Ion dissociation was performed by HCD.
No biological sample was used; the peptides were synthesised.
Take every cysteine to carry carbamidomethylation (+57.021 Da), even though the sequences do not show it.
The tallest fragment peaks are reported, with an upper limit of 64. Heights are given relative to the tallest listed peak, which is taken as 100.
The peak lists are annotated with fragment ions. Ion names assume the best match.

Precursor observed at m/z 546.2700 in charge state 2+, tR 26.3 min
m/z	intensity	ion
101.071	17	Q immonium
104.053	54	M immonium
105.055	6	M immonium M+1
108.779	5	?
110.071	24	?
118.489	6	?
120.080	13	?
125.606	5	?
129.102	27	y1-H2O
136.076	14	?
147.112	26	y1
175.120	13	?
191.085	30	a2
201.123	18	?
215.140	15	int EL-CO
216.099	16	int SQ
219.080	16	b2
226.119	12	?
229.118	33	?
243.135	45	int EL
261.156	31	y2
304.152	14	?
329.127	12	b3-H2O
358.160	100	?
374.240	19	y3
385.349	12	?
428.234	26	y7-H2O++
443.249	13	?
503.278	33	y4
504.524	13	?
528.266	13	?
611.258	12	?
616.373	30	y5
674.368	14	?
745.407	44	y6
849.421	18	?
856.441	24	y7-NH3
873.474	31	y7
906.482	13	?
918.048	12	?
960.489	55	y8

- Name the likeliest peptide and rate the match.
  MSQELEINK, 90%

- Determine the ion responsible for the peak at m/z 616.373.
  At m/z 616.373: y5, corresponding to the last 5 residues (LEINK), charge 1+.

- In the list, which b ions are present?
  b2.

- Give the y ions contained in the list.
  y1, y2, y3, y4, y5, y6, y7 and y8.

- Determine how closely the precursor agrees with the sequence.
  Against the calculated m/z of 546.2737, the error is -6.8 ppm.